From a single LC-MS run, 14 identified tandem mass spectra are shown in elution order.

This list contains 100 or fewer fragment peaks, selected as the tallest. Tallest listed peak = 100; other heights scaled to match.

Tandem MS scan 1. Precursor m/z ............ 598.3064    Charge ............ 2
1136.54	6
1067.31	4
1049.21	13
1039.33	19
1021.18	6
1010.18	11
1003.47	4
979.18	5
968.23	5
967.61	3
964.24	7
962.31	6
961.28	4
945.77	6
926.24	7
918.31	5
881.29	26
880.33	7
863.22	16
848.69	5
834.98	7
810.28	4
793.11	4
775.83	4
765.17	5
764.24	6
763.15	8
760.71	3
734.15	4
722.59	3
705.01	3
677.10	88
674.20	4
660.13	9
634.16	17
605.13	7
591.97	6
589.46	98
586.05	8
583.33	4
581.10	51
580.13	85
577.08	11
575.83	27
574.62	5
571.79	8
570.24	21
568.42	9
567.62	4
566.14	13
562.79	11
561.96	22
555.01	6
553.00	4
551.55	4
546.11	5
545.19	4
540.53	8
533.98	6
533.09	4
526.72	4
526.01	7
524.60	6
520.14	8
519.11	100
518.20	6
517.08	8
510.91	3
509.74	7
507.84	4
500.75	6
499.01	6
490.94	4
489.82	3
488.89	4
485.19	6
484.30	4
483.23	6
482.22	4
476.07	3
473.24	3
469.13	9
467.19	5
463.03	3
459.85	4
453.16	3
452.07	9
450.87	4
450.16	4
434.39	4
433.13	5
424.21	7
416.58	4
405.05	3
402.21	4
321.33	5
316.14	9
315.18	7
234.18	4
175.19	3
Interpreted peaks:
519.11  y5
634.16  y6
763.15  y7
926.24  y8
1039.33  y9
433.13  b3
561.96  b4
677.10  b5
764.24  b6
863.22  b7
964.24  b8
545.19  b4-NH3
660.13  b5-NH3
405.05  a3
589.46  precursor-H2O^2
562.79  b4 13C
Proposed sequence: RLYEDSVTGR
Chance of being right: 0.99
Modified residues: none | Molecular formula: C50H82N16O18 | Matched intensity: 40% | Order not shown by the fragments: G9-R10

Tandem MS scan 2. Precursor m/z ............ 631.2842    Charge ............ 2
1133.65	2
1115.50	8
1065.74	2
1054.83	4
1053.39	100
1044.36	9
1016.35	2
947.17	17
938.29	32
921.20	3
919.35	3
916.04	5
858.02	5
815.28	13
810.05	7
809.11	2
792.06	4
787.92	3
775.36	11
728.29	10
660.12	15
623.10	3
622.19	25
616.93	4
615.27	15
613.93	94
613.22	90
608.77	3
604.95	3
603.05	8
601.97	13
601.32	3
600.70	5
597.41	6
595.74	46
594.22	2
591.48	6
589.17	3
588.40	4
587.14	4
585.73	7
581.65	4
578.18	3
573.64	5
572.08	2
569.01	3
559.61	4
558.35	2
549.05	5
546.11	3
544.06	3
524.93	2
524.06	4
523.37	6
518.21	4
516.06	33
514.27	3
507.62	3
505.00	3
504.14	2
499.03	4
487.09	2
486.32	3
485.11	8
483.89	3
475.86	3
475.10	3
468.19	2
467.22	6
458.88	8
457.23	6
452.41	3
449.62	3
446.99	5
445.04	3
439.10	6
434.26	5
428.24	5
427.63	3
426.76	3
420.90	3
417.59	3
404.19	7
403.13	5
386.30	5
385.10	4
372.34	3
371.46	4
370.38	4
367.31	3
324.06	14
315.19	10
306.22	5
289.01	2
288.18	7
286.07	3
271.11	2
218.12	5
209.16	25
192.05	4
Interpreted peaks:
218.12  y2
404.19  y3
475.10  y4
660.12  y6
775.36  y7
938.29  y8
1053.39  y9
595.74  y10^2
209.16  b2
324.06  b3
601.97  b5
1044.36  b9
1115.50  b10
457.23  y4-H2O
622.19  precursor-H2O^2
Proposed sequence: AHDYDANAWAK
Chance of being right: 0.99
Modified residues: none | Molecular formula: C56H76N16O18 | Matched intensity: 36% | Order not shown by the fragments: A6-N7

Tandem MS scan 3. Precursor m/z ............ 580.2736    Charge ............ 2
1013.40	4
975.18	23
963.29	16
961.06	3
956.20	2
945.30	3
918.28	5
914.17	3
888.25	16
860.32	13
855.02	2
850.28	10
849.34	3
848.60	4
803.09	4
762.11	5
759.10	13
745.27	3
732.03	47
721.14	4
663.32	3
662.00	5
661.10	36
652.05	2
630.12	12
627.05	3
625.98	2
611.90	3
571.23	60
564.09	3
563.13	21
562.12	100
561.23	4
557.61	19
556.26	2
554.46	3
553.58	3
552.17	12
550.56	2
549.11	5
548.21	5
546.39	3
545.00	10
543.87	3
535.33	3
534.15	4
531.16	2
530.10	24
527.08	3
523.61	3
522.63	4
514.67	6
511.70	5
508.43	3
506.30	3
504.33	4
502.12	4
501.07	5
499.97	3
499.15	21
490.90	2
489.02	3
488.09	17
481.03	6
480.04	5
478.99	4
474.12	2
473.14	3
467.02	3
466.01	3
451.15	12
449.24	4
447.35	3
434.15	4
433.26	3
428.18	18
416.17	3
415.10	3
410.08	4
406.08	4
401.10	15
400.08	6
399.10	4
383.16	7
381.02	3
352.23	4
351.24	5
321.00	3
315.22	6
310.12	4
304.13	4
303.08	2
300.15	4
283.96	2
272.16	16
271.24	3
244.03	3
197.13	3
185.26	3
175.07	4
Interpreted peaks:
175.07  y1
401.10  y3
530.10  y4
661.10  y5
732.03  y6
860.32  y8
975.18  y9
488.09  y9^2
545.00  y10^2
300.15  b3
428.18  b5
499.15  b6
630.12  b7
759.10  b8
888.25  b9
410.08  b5-H2O
481.03  b6-H2O
272.16  y2 or a3
571.23  precursor-H2O^2
499.97  b6 13C
531.16  y4 13C
662.00  y5 13C
Proposed sequence: ALDGAAMEEPR
Chance of being right: 0.99
Modified residues: none | Molecular formula: C47H78N14O18S | Matched intensity: 46% | Order not shown by the fragments: G4-A5

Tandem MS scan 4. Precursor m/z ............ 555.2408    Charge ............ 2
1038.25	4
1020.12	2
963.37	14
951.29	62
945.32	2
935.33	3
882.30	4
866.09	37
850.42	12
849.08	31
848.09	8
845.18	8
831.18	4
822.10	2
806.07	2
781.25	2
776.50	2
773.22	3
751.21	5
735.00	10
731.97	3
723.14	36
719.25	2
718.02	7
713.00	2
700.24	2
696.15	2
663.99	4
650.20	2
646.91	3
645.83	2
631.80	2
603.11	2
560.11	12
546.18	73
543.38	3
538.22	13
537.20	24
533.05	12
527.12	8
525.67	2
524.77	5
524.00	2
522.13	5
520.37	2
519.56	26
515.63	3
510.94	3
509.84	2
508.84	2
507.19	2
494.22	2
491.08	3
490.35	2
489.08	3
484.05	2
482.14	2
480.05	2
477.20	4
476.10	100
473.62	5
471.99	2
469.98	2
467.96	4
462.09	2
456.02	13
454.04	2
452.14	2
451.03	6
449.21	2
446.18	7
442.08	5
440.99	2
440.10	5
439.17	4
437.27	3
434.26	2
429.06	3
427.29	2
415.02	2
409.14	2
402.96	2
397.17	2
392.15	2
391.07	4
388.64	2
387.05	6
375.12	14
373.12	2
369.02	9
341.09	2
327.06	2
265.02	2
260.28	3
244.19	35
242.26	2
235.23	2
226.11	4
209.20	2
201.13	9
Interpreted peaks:
244.19  y2
375.12  y3
446.18  y4
560.11  y5
723.14  y6
951.29  y7
476.10  y7^2
1038.25  y8
519.56  y8^2
387.05  b3
663.99  b5
735.00  b6
866.09  b7
963.37  b8
226.11  y2-H2O
369.02  b3-H2O
546.18  precursor-H2O^2
Proposed sequence: ASC(+125.05)YNAMPK
Chance of being right: 0.99
Modified residues: N-ethylmaleimide on C3 | Molecular formula: C47H72N12O15S2 | Matched intensity: 58% | Order not shown by the fragments: none

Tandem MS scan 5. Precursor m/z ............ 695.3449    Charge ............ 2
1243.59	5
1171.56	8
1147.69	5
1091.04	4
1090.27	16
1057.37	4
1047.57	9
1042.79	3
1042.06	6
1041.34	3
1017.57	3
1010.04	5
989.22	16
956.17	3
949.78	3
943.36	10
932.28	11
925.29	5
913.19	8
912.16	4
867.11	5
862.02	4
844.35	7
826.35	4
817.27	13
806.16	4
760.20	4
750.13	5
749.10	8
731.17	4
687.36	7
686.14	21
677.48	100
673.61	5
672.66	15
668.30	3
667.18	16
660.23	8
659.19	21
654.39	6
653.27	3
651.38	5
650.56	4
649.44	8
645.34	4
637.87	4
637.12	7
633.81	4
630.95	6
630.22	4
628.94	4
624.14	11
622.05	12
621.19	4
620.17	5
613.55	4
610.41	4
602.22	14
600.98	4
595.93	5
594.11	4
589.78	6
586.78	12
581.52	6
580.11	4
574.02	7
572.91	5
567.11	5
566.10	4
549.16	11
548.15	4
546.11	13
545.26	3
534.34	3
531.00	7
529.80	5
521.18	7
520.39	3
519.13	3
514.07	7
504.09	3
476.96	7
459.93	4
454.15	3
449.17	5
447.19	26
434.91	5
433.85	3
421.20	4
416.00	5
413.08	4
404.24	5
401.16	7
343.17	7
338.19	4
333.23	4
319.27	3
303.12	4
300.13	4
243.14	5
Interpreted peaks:
447.19  y4
546.11  y5
659.19  y6
760.20  y7
817.27  y8
932.28  y9
989.22  y10
1090.27  y11
602.22  y12^2
667.18  y13^2
300.13  b3
630.22  b7
731.17  b8
844.35  b9
943.36  b10
1057.37  b11
925.29  b10-H2O
686.14  precursor-H2O^2
660.23  y6 13C
Proposed sequence: GEITGDGTLVNADK
Chance of being right: 0.99
Modified residues: none | Molecular formula: C57H96N16O24 | Matched intensity: 29% | Order not shown by the fragments: A12-K14

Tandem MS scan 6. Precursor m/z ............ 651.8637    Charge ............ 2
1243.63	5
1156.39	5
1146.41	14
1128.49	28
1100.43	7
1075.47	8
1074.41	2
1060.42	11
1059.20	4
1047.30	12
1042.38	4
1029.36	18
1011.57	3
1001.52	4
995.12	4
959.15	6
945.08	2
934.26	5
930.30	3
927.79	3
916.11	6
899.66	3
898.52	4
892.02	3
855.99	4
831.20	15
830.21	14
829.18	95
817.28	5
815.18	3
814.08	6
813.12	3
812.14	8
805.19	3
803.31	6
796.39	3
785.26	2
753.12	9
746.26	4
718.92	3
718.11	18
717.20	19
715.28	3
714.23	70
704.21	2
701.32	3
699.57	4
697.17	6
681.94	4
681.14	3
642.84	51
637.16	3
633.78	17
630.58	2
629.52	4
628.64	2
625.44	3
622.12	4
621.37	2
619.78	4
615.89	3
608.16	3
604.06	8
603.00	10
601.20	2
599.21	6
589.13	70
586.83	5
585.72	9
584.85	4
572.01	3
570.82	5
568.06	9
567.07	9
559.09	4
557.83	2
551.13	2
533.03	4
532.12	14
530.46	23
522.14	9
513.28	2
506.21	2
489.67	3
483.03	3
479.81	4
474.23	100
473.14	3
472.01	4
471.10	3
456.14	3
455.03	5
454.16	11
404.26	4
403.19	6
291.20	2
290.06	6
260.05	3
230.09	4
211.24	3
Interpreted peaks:
474.23  y4
589.13  y5
704.21  y6
803.31  y7
934.26  y8
1047.30  y9
1146.41  y10
599.21  b5
714.23  b6
829.18  b7
1029.36  b9
1128.49  b10
785.26  y7-H2O
483.03  b4-NH3
697.17  b6-NH3
812.14  b7-NH3
1100.43  a10
642.84  precursor-H2O^2
715.28  b6 13C
813.12  b7-NH3 13C
830.21  b7 13C
Proposed sequence: RVIMVDDSIVR
Chance of being right: 0.99
Modified residues: none | Molecular formula: C55H99N17O17S | Matched intensity: 55% | Order not shown by the fragments: S8-I9

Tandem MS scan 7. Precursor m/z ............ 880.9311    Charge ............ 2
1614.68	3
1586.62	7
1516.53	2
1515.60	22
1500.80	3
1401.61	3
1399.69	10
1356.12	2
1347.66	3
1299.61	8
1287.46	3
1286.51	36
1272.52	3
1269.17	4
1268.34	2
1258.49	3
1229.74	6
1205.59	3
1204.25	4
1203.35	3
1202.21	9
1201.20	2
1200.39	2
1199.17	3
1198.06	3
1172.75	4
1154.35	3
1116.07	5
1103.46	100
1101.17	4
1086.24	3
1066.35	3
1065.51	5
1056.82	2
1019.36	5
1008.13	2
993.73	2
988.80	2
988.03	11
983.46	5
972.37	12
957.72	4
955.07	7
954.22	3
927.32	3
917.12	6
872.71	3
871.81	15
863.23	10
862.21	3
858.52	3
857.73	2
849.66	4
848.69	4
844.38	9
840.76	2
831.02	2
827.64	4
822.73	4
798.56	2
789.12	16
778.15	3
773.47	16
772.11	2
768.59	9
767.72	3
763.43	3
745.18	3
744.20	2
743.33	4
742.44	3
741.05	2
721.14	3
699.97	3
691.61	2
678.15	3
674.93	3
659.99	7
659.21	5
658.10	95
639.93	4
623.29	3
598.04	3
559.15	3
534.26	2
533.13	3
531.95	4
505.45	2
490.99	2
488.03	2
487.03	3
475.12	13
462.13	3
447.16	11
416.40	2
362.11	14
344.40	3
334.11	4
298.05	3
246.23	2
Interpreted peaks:
246.23  y2
462.13  y4
658.10  y6
773.47  y7
844.38  y8
972.37  y9
1286.51  y12
1399.69  y13
768.59  y14^2
362.11  b3
475.12  b4
789.12  b7
1103.46  b10
1299.61  b12
1515.60  b14
1586.62  b15
334.11  a3
447.16  a4
871.81  precursor-H2O^2
659.21  y6 13C
1287.46  y12 13C
1516.53  b14 13C
Proposed sequence: (-17.03)-QLHIGQEQADPVTDAR
Chance of being right: 0.99
Modified residues: cyclisation to pyroglutamate on the N-terminus | Molecular formula: C74H117N23O27 | Matched intensity: 60% | Order not shown by the fragments: Q1-L2, G5-E7, P11-V12, T13-D14

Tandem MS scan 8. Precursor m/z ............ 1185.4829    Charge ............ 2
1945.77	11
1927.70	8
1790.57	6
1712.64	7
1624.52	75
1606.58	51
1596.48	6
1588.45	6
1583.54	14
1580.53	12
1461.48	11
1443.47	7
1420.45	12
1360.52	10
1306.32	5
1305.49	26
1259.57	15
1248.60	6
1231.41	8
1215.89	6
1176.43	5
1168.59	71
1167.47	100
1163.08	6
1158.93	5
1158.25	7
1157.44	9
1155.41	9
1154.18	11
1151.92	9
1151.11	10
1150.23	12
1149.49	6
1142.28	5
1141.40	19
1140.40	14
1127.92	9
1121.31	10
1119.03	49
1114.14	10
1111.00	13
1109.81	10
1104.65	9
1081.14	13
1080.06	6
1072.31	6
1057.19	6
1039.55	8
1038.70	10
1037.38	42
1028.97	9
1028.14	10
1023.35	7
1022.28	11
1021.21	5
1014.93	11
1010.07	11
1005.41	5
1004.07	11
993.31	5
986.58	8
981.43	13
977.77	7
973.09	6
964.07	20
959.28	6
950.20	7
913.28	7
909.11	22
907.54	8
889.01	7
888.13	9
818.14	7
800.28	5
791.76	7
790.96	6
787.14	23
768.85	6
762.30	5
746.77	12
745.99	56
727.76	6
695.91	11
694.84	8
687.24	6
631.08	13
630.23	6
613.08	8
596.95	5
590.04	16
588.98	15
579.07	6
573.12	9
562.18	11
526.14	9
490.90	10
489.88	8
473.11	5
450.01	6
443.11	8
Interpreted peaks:
562.18  y4
745.99  y6
909.11  y7
1010.07  y8
1248.60  y10
1305.49  y11
1420.45  y12
1583.54  y13
1712.64  y14
1014.93  y17^2
443.11  b3
787.14  b6
950.20  b7
1259.57  b10
1360.52  b11
1461.48  b12
1624.52  b13
1945.77  b16
1119.03  b18^2
631.08  y5-H2O
993.31  y8-NH3
526.14  b4-H2O
1443.47  b12-H2O
1606.58  b13-H2O
1790.57  b15-H2O
1596.48  a13
1037.38  b17^2 or a8
1176.43  precursor-H2O^2
1306.32  y11 13C
Proposed sequence: C(+125.05)LTTNEYDGHTTYPSHQYD
Chance of being right: 0.99
Modified residues: N-ethylmaleimide on C1 | Molecular formula: C102H140N26O38S | Matched intensity: 41% | Order not shown by the fragments: C1-L2, T4-N5, P14-S15, Q17-Y18

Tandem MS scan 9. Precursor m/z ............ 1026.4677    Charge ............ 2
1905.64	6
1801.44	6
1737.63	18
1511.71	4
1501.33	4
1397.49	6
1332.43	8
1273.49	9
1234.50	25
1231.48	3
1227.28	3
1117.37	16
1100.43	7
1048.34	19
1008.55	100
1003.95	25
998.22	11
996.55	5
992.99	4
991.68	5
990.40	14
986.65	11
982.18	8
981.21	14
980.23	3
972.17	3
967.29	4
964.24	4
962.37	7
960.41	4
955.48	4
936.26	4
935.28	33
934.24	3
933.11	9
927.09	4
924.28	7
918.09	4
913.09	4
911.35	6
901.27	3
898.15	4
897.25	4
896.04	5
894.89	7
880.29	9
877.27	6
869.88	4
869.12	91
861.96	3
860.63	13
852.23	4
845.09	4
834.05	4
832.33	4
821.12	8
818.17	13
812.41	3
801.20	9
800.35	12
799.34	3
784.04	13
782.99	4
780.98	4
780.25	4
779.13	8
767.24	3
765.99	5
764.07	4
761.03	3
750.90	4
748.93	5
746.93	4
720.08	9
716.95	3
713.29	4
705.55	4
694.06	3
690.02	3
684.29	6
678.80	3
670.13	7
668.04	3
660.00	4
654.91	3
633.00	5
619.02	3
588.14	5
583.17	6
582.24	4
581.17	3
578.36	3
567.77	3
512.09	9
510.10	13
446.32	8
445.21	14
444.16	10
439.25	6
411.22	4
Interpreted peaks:
720.08  y7
935.28  y9
1048.34  y10
1234.50  y11
1397.49  y12
1737.63  y15
869.12  y15^2
818.17  b7
1117.37  b9
1231.48  b10
1332.43  b11
1905.64  b17
821.12  y8 or y14^2
936.26  y9 13C
Proposed sequence: DAQPENYWINTSSNDAVK
Chance of being right: 0.99
Modified residues: none | Molecular formula: C88H130N24O33 | Matched intensity: 30% | Order not shown by the fragments: D1-Q3, P4-N6, S12-V17

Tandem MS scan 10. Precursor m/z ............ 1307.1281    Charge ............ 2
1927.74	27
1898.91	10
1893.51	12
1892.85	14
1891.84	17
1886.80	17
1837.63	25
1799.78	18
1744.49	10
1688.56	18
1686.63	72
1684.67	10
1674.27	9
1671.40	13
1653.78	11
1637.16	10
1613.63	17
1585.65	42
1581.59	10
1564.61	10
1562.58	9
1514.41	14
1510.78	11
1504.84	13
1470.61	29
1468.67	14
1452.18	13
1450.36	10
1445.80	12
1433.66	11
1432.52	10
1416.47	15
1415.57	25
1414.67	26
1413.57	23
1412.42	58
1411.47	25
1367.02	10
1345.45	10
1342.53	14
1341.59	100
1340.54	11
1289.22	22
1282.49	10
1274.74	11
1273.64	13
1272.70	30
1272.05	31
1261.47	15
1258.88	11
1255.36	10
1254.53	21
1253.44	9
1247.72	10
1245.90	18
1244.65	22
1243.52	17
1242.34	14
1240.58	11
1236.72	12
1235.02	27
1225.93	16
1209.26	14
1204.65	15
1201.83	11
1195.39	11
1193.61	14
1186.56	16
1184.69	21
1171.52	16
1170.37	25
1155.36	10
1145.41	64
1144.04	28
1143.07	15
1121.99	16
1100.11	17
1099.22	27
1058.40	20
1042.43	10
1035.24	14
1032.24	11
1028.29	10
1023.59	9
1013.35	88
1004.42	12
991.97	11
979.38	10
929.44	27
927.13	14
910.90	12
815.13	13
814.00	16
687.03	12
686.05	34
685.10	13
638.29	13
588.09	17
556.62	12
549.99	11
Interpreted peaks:
686.05  y6
929.44  y8
1058.40  y9
1145.41  y10
1244.65  y11
1341.59  y12
1470.61  y13
1585.65  y14
1686.63  y15
1799.78  y16
1013.35  y18^2
588.09  b5
685.10  b6
1028.29  b9
1468.67  b13
1684.67  b15
1927.74  b17
1254.53  b11-H2O
687.03  y6 13C
1255.36  b11-H2O 13C
1342.53  y12 13C
Proposed sequence: MIDVEPEITDEPVSENEPIISEK
Chance of being right: 0.99
Modified residues: none | Molecular formula: C112H181N25O44S | Matched intensity: 35% | Order not shown by the fragments: M1-E5, N16-E17, P18-K23

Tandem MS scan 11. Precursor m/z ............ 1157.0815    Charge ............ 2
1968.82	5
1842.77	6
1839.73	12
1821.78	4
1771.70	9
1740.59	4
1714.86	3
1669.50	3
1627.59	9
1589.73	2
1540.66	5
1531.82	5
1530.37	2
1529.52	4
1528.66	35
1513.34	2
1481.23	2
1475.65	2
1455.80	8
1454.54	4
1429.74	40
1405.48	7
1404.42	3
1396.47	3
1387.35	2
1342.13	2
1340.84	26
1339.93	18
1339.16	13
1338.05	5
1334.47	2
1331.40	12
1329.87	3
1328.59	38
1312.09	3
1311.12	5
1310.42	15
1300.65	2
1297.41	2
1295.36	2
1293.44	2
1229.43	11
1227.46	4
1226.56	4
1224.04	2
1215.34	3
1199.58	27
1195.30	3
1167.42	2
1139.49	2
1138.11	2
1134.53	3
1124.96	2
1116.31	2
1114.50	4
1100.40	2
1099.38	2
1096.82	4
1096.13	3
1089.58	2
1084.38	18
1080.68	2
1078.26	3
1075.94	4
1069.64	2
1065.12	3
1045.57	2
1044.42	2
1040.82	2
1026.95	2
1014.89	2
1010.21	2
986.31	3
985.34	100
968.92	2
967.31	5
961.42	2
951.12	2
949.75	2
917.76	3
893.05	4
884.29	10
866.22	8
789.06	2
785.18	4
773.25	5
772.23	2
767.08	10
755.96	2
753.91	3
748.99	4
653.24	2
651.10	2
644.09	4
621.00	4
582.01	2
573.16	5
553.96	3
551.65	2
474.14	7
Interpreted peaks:
474.14  y4
573.16  y5
644.09  y6
773.25  y7
985.34  y9
1084.38  y10
1199.58  y11
1328.59  y12
1429.74  y13
1528.66  y14
1627.59  y15
1714.86  y16
1771.70  y17
1842.77  y18
785.18  b9
884.29  b10
1114.50  b12
1229.43  b13
1540.66  b16
1740.59  b18
1839.73  b19
1968.82  b20
866.22  b10-H2O
1821.78  b19-H2O
1310.42  y12-H2O or b14-H2O
986.31  y9 13C
1529.52  y14 13C
Proposed sequence: NALTAAGSVVTEDVPDEAVEIGR
Chance of being right: 0.99
Modified residues: none | Molecular formula: C97H161N27O38 | Matched intensity: 60% | Order not shown by the fragments: N1-A5, P15-D16, I21-R23

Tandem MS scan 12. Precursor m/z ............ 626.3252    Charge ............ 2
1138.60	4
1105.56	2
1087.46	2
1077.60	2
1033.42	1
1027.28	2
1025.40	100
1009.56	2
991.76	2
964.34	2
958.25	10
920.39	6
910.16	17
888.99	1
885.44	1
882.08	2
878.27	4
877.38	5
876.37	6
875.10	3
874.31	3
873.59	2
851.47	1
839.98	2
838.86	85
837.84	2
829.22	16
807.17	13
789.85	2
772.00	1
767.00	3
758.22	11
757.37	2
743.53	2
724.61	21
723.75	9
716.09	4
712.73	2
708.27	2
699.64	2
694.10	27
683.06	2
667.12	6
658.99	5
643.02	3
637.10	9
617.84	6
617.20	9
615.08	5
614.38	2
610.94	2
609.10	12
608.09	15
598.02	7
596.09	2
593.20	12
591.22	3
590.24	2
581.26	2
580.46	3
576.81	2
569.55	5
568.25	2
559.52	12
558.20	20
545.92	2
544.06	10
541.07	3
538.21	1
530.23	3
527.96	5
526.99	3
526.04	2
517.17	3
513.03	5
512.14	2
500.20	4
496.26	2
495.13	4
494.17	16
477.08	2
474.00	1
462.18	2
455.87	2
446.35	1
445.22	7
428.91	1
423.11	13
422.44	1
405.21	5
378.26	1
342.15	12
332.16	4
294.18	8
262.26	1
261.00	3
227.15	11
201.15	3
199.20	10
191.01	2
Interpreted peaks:
294.18  y2
423.11  y3
494.17  y4
593.20  y5
910.16  y7
1025.40  y8
1138.60  y9
227.15  b2
342.15  b3
758.22  b6
829.22  b7
958.25  b8
1105.56  b9
405.21  y3-H2O
1087.46  b9-H2O
199.20  a2
500.20  a4
617.20  precursor-H2O^2
495.13  y4 13C
Proposed sequence: IIDWMVAEFK
Chance of being right: 0.99
Modified residues: none | Molecular formula: C60H90N12O15S | Matched intensity: 39% | Order not shown by the fragments: W4-M5

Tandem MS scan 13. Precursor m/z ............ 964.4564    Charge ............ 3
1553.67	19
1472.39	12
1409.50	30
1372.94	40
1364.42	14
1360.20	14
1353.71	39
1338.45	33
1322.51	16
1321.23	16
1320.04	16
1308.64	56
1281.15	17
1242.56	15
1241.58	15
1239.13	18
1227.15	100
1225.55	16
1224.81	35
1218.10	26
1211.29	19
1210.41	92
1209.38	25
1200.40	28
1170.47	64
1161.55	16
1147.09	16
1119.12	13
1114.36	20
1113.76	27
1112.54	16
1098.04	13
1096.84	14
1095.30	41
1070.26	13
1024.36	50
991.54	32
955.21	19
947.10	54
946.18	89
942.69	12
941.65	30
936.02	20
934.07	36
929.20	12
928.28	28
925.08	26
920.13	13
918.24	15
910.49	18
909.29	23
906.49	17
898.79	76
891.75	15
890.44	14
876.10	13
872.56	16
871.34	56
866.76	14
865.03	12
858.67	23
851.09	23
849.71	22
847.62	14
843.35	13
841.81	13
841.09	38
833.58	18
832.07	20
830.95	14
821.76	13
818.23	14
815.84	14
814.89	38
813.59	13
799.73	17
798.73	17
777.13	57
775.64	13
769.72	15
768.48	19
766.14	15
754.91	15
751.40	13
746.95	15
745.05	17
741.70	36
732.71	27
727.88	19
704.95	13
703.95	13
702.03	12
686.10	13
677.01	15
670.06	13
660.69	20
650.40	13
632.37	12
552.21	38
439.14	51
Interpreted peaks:
439.14  y3
552.21  y4
909.29  y7
1024.36  y8
1095.30  y9
1210.41  y10
1338.45  y11
1409.50  y12
1147.09  y19^2
1224.81  y21^2
1225.55  b11
1353.71  b12
741.70  b13^2
1553.67  b14
777.13  b14^2
841.09  b15^2
898.79  b16^2
1114.36  b20^2
1170.47  b21^2
1227.15  b22^2
1308.64  b23^2
1372.94  b24^2
1161.55  b21-H2O^2
1218.10  b22-H2O^2
1211.29  y10 13C
Proposed sequence: SLEIGVFHNDLQEAQDADDEILYEK
Chance of being right: 0.99
Modified residues: none | Molecular formula: C126H191N31O47 | Matched intensity: 42% | Order not shown by the fragments: S1-I4, G5-V6, F7-L11, D19-E20

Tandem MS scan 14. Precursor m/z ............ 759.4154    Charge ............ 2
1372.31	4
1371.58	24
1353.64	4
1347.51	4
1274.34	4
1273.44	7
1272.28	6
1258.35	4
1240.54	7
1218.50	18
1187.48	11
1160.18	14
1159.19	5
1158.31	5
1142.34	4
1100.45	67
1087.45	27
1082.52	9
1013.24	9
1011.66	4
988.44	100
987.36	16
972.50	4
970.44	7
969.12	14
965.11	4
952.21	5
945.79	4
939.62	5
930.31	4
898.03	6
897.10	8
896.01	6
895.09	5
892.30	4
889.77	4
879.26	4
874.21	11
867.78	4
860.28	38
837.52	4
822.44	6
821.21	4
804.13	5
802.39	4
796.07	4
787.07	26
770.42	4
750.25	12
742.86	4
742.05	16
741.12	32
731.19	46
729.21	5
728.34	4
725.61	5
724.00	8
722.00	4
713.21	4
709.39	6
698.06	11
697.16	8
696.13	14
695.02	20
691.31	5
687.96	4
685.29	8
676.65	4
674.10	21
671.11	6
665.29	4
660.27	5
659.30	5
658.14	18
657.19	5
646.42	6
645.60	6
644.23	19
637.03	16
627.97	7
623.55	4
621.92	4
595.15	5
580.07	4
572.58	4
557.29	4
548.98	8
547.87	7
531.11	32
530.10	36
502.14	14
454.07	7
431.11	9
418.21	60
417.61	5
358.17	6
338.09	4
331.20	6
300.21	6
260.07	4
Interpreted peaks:
260.07  y2
331.20  y3
418.21  y4
644.23  y6
731.19  y7
860.28  y8
988.44  y9
1087.45  y10
1218.50  y11
1347.51  y12
674.10  y12^2
431.11  b4
530.10  b5
658.14  b6
787.07  b7
874.21  b8
987.36  b9
1100.45  b10
1187.48  b11
1371.58  b13
713.21  y7-H2O
1082.52  b10-H2O
1240.54  b12-H2O
1353.64  b13-H2O
502.14  a5
750.25  precursor-H2O^2
659.30  b6 13C
Proposed sequence: GLEMVQESLISALK
Chance of being right: 0.99
Modified residues: none | Molecular formula: C66H116N16O22S | Matched intensity: 55% | Order not shown by the fragments: G1-L2

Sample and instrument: Proteins were digested with trypsin. The measurements used Orbitrap Fusion Lumos as the mass spectrometer and CID for fragmentation. MS2 resolution: low (0.5 m/z tolerance).